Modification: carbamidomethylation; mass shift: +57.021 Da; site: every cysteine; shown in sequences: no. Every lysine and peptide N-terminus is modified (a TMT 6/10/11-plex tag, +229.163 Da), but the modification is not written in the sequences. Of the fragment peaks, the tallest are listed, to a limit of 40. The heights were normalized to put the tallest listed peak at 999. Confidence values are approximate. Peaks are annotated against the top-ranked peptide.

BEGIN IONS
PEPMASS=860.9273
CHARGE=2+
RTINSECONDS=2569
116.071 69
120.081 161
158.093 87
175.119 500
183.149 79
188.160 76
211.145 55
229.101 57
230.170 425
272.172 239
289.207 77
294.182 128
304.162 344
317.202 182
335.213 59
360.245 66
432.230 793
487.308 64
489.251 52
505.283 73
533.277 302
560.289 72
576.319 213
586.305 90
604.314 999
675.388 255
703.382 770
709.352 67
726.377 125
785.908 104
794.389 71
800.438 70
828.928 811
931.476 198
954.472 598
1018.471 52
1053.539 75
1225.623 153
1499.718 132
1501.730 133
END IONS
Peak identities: {"175.119": "y(1)", "304.162": "y(2)", "1018.471": "y(8)", "317.202": "b(1)", "432.230": "b(2)", "533.277": "b(3)", "604.314": "b(4)", "703.382": "b(5)", "800.438": "b(6)", "931.476": "b(7)", "158.093": "y(1)-17", "726.377": "y(6)-64", "954.472": "y(8)-64", "1053.539": "y(9)-64", "1225.623": "y(11)-64", "586.305": "b(4)-18", "289.207": "a(1)", "505.283": "a(3)", "576.319": "a(4)", "675.388": "a(5)", "828.928": "precursor-64^2", "183.149": "PL-28 internal", "211.145": "PL internal", "229.101": "PM internal", "230.170": "cleaved tag"}
Peptide: SDTAVPMPLM[Oxidation]EER
Est. probability: 0.95
Modified residues: oxidation on M10
Calculated mass: 1719.8374 Da
Mass error: +1.5 ppm
Bond coverage: 9 of 12
Residues the ladder does not order: P8-E11

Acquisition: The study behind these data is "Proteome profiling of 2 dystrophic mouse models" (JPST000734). The sample analysed here came from Mus musculus. The sample: strain: C57BL/6 background; material: tibialis anterior muscle; health: mixed: healthy and Duchenne muscular dystrophy models; multiplexed genotypes: wild type, mdx, mdx52 (3 mice each); fraction: IEF fraction 22. Protein cleavage by trypsin. Run on Q Exactive, fragmented with HCD.